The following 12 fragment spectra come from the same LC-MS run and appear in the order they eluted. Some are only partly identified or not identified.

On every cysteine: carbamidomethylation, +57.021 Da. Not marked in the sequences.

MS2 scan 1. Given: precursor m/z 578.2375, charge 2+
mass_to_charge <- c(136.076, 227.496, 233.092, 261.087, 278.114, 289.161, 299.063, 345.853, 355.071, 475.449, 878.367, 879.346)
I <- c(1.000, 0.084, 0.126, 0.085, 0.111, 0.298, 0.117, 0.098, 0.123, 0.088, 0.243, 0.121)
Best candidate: YNSSNGEDNR 0.60
Assignments: immonium Y = 136.076 | y2 = 289.161 | y8 = 878.367 | b2 = 278.114 | b2-NH3 = 261.087

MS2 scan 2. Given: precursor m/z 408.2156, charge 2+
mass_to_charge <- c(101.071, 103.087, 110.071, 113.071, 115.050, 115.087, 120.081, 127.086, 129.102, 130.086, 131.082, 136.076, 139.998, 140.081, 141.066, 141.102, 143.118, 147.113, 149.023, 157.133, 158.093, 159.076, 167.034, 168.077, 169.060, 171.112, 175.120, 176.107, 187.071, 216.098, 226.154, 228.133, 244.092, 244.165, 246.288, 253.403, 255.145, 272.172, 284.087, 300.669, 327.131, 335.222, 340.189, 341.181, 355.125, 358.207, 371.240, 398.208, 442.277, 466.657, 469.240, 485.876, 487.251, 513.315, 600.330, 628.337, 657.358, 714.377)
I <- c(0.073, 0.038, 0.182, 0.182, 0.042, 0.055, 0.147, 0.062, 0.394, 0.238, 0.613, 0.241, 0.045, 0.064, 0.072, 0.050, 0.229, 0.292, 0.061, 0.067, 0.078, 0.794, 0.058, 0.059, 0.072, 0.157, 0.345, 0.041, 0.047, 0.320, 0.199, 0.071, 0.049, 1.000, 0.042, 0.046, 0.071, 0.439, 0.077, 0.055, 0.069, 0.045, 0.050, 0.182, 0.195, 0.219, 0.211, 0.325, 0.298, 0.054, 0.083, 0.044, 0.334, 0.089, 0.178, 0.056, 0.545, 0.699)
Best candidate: TGGLENPK 0.99
Assignments: y2 = 244.165 | b2 = 159.076 | y7 = 714.377 | a2 = 131.082 | y6 = 657.358 | y1-H2O = 129.102 | y4 = 487.251 | b3 = 216.098 | y1 = 147.113 | y1-NH3 = 130.086 | int(GL-CO) = 143.118 | y3 = 358.207 | y2-H2O = 226.154 | y3-NH3 = 341.181 | y5 = 600.330 | int(GL) = 171.112 | y4-H2O = 469.240 | b2-H2O = 141.066 | int(GGL) = 228.133 | y5^2+ = 300.669 | int(EN) = 244.092 | int(GG) = 115.050

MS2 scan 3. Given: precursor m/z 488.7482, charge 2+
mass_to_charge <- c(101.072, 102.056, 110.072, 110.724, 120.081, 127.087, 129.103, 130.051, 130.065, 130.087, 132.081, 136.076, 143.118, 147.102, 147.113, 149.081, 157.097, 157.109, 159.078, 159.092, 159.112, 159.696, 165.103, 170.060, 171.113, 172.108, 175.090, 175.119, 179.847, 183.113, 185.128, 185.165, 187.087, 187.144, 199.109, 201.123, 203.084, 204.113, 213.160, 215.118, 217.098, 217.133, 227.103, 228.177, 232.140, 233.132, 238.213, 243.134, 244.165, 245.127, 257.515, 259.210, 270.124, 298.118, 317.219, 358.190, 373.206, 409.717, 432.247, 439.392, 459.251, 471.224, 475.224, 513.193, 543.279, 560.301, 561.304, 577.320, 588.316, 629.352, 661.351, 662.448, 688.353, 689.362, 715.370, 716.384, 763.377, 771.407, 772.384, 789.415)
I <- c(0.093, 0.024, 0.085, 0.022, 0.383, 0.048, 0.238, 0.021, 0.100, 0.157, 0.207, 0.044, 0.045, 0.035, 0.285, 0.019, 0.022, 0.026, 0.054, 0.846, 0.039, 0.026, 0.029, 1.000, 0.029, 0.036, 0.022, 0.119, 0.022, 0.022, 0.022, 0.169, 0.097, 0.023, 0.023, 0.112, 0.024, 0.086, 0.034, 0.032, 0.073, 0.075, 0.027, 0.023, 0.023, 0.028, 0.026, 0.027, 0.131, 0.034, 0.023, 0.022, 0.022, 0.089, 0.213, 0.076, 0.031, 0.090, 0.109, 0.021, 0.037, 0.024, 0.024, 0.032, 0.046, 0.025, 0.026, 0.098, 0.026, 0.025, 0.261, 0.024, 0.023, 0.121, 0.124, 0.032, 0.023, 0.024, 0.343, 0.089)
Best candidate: WQTQDGLK as its M+1 isotope 0.99
Assignments: immonium W = 159.092 | y7-NH3 = 772.384 | y1 = 147.113 | y6 = 661.351 | y1-H2O = 129.103 | y3 = 317.219 | y1-NH3 = 130.087 | y4 = 432.247 | immonium Q = 101.072 | y7 = 789.415 | b2-NH3 = 298.118 | y5-NH3 = 543.279 | y5 13C = 561.304 | y5 = 560.301 | y7-H2O = 771.407

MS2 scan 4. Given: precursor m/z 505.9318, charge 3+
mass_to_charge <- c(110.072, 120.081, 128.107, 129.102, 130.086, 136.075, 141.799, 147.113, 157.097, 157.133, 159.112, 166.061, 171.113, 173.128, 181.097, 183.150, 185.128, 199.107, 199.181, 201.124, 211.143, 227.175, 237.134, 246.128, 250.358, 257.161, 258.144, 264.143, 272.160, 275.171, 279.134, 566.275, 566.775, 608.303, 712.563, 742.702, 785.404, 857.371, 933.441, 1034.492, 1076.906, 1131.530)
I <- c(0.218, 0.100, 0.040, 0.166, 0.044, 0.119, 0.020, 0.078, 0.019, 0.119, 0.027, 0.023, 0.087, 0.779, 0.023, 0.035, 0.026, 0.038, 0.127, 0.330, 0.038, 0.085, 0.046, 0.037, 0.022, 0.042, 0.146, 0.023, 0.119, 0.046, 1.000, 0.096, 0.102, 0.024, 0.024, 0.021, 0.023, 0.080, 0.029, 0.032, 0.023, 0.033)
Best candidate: SIAIPTTSHFADQK 0.99
Assignments: a2 = 173.128 | b2 = 201.124 | immonium H = 110.072 | y1-H2O = 129.102 | y2-NH3 = 258.144 | int(IA-CO) = 157.133 | b3 = 272.160 | y10^2+ 13C = 566.775 | immonium F = 120.081 | y10^2+ = 566.275 | int(PT-CO) = 171.113 | y1 = 147.113 | y2 = 275.171 | y1-NH3 = 130.086 | y2-H2O = 257.161 | int(IP) = 211.143 | int(PT) = 199.107 | int(IP-CO) = 183.150 | y9 = 1034.492 | y8 = 933.441 | int(IA) = 185.128 | y5 = 608.303 | int(PT-H2O) = 181.097

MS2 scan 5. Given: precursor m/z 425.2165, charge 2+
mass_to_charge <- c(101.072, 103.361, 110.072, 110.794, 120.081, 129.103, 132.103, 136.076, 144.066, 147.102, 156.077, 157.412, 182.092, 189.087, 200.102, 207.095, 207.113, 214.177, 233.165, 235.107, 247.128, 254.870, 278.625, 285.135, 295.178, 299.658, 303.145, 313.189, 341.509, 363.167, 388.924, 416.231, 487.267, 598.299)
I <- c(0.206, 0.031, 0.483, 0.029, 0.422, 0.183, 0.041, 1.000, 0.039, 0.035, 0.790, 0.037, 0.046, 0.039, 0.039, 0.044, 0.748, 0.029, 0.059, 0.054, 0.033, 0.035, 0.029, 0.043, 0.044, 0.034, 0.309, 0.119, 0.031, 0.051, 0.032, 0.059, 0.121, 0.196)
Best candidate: AYQALFH 0.98
Assignments: immonium Y = 136.076 | y1 = 156.077 | a2 = 207.113 | immonium H = 110.072 | immonium F = 120.081 | y2 = 303.145 | immonium Q = 101.072 | y5-NH3 = 598.299 | y4 = 487.267 | int(QAL) = 313.189 | y3 = 416.231 | b2 = 235.107 | b3 = 363.167 | y2-H2O = 285.135 | int(QA) = 200.102

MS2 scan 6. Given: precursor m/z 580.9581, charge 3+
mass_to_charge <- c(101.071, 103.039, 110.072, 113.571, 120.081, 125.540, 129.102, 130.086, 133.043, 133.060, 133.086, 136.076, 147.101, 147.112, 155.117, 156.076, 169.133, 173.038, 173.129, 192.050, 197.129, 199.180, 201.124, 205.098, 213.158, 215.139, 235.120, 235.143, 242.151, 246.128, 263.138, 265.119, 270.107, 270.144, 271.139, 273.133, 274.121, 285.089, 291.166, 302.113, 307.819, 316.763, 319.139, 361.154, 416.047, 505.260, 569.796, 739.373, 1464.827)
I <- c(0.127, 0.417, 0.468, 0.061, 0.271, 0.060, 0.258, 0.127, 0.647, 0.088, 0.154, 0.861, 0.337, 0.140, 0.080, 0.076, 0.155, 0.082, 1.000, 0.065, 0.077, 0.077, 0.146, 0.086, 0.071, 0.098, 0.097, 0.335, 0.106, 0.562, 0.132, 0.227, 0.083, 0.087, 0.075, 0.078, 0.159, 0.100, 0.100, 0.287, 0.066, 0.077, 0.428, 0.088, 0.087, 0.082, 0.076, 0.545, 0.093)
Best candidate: SLCLEGTLQPHDVSGK 0.90
Assignments: a2 = 173.129 | immonium C(cam) = 133.043 | y7 = 739.373 | immonium H = 110.072 | y1-H2O = 129.102 | b2 = 201.124 | y1 = 147.112 | y1-NH3 = 130.086 | immonium Q = 101.071 | y3 = 291.166 | b3 = 361.154 | y5 = 505.260 | y11^2+ = 569.796

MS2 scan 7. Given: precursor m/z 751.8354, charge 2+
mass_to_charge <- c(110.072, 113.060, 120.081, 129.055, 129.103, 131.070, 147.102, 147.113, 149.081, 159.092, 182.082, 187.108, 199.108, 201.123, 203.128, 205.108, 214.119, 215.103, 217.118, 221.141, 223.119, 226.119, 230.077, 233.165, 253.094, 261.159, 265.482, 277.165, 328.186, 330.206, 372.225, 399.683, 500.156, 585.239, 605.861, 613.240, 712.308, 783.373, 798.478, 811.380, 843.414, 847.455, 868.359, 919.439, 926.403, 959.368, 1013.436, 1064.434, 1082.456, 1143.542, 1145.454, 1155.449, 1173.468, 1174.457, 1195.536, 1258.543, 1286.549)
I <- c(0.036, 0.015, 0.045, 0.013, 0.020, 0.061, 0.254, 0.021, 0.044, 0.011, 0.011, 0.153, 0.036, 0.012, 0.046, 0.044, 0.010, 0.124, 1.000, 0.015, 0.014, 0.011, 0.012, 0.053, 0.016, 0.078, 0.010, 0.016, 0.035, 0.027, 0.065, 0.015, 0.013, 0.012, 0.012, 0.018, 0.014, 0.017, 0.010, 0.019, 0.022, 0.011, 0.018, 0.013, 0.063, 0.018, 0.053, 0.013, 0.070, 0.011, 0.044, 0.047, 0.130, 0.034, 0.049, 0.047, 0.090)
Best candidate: DVLSCVHDSCLPT 0.98
Assignments: y2 = 217.118 | a2 = 187.108 | b10 = 1173.468 | b2 = 215.103 | b11 = 1286.549 | b8 = 926.403 | b9 = 1013.436 | b10-H2O = 1155.449 | immonium H = 110.072 | y2-H2O = 199.108 | b3 = 328.186 | y3 = 330.206 | b7 = 811.380 | int(HD) = 253.094 | int(HDSC) = 500.156 | int(LS) = 201.123

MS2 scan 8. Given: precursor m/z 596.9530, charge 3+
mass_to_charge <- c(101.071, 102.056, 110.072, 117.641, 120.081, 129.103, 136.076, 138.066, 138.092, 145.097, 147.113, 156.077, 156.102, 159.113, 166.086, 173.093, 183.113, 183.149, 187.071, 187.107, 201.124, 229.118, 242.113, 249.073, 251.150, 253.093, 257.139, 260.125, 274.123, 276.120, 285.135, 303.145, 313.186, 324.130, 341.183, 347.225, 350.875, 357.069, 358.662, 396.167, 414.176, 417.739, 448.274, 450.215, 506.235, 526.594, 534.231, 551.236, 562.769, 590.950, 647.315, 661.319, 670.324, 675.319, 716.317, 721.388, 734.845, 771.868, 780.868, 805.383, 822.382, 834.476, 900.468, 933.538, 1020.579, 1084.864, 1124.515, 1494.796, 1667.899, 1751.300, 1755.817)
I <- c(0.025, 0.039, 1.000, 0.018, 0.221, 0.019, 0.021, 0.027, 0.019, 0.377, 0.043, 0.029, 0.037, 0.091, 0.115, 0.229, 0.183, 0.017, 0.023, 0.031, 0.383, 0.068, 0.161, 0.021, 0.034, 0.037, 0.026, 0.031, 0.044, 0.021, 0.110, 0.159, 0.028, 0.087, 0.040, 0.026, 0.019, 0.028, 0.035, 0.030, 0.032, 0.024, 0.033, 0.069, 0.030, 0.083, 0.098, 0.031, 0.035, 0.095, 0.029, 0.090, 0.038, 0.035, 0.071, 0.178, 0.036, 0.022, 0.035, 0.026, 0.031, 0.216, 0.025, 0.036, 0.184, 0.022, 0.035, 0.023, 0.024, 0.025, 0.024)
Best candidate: EVADHLGTIHHEFHF 0.90
Assignments: immonium H = 110.072 | a2 = 201.124 | immonium F = 120.081 | y2 = 303.145 | y1 = 166.086 | y2-H2O = 285.135 | b5-H2O = 534.231 | precursor-H2O^3+ = 590.950 | b12-H2O^2+ = 661.319 | int(ADH) = 324.130 | y5 = 716.317 | y3 = 450.215 | b2 = 229.118 | a1 = 102.056 | b12^2+ = 670.324 | int(DH) = 253.093 | b13-H2O^2+ = 734.845 | y9^2+ = 562.769 | y13^2+ = 780.868 | y5^2+ = 358.662 | int(HL) = 251.150 | int(HEF) = 414.176 | int(HHEF) = 551.236 | int(HEF-H2O) = 396.167 | b6-H2O = 647.315 | b8-H2O = 805.383 | int(AD) = 187.071 | y13-H2O^2+ = 771.868

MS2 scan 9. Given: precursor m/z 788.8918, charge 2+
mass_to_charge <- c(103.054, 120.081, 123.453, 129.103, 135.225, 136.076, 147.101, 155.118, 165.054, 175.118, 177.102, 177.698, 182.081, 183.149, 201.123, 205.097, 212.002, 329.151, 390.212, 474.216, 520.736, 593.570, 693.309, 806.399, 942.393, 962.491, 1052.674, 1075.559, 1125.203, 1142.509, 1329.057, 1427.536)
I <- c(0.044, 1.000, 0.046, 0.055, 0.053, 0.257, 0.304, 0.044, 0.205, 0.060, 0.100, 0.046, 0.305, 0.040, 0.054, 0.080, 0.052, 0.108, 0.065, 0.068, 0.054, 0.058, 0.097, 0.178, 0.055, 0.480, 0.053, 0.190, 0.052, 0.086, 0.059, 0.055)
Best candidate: EDGSLIGVLSTDQSR 0.90
Assignments: y9 = 962.491 | y10 = 1075.559 | y7 = 806.399 | y6 = 693.309 | y3 = 390.212 | y1 = 175.118

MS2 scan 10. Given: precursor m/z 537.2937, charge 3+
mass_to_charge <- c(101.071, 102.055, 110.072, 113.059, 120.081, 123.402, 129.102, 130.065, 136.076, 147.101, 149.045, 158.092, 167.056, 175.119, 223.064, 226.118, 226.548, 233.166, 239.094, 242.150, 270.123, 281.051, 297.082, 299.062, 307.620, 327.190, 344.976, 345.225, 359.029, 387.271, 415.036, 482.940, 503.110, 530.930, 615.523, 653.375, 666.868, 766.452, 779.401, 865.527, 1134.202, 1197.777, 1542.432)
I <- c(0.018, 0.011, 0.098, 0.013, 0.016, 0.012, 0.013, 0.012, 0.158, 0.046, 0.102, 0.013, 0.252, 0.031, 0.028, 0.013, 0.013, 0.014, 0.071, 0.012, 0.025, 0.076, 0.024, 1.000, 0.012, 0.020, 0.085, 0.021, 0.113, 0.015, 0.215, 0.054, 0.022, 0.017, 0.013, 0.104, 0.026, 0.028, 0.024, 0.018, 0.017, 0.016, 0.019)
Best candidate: YPQDIQVIHELVR 0.85
Assignments: immonium Y = 136.076 | y5 = 653.375 | immonium H = 110.072 | y12^3+ = 482.940 | y1 = 175.119 | y6 = 766.452 | y11-NH3^2+ = 666.868 | y5^2+ = 327.190 | immonium Q = 101.071 | y7 = 865.527 | y3 = 387.271 | y1-NH3 = 158.092 | immonium E = 102.055

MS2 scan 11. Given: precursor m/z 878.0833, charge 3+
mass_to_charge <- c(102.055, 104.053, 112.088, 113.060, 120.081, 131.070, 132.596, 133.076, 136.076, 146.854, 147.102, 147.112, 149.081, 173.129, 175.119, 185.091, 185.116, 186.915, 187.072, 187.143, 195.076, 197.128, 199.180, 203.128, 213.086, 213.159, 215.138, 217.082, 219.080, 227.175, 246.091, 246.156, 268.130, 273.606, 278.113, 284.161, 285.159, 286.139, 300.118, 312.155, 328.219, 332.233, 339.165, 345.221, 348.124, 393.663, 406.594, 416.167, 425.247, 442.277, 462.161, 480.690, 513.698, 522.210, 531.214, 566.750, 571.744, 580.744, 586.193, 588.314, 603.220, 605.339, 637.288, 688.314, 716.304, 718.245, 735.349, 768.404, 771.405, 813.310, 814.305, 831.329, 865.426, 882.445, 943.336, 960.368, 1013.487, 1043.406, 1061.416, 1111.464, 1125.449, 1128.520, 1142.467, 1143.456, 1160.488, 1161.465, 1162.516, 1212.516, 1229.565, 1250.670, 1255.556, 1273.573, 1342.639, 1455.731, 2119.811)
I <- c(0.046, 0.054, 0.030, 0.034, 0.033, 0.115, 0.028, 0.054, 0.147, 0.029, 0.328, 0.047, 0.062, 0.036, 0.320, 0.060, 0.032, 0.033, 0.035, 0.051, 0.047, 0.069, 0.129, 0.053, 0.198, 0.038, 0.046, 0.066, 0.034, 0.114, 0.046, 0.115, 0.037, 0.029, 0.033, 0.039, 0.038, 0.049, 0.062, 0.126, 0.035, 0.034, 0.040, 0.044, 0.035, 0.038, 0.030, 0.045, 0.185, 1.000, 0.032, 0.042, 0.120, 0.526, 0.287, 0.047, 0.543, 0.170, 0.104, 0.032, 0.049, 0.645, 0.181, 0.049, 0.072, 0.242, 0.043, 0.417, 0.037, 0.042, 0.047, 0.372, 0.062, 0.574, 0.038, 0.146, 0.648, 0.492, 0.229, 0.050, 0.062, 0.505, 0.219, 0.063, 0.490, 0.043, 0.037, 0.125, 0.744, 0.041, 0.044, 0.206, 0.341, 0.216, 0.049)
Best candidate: DPSCSGNIETVIITDM[Oxidation]NYYPVAR as its M+1 isotope 0.85
Assignments: y4 = 442.277 | y5 = 605.339 | y7 = 882.445 | b10-H2O = 1043.406 | b11 = 1160.488 | y6 = 768.404 | b8 = 831.329 | y1 = 175.119 | b7 = 718.245 | b10 = 1061.416 | b11-H2O = 1142.467 | b12 = 1273.573 | b2 = 213.086 | y4-NH3 = 425.247 | immonium Y = 136.076 | b9 = 960.368 | int(II-CO) = 199.180 | y2 = 246.156 | int(II) = 227.175 | b6-H2O = 586.193 | int(PV) = 197.128 | int(TD) = 217.082 | b11-NH3 = 1143.456 | y7-NH3 = 865.426 | b3 = 300.118 | a2 = 185.091 | immonium M = 104.053 | int(IT-CO) = 187.143 | int(PSCSGN) = 603.220 | b8-NH3 = 814.305 | b2-H2O = 195.076 | int(IT) = 215.138 | immonium E = 102.055 | y3 = 345.221 | b12-H2O = 1255.556 | int(VI) = 213.159 | b9-NH3 = 943.336 | int(NY) = 278.113 | y5-NH3 = 588.314 | immonium R-NH3 = 112.088

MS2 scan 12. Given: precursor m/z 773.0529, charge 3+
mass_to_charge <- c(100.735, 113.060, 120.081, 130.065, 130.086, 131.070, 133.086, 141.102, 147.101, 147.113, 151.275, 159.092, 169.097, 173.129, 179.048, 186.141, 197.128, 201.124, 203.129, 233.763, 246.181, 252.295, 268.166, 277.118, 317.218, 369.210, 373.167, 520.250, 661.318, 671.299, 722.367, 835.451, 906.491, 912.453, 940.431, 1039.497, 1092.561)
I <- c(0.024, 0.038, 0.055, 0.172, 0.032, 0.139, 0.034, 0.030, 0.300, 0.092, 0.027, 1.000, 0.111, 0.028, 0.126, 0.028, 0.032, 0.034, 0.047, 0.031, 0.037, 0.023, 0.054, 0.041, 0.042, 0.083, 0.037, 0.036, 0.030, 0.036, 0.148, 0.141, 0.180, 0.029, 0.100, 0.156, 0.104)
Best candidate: PAVTPADSSNVWWALFEEAVK 0.99
Assignments: immonium W = 159.092 | y8 = 906.491 | b11 = 1039.497 | y6 = 722.367 | y7 = 835.451 | b2 = 169.097 | y9 = 1092.561 | b10 = 940.431 | y1 = 147.113 | b4 = 369.210 | immonium F = 120.081 | b3 = 268.166 | y3 = 317.218 | int(FE) = 277.118 | int(WW) = 373.167 | y2 = 246.181 | int(VT) = 201.124 | y1-NH3 = 130.086 | a2 = 141.102 | int(VT-CO) = 173.129

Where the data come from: Organism of origin: Oryza sativa. Recorded for this sample: material: etiolated seedlings; treatment: ethylene; dose: 10 μL/L; time: 8 h ethylene, 2-day-old seedlings; extract: GFP-Trap immunoprecipitation. Proteolysis was carried out with trypsin. The instrument used was Q Exactive.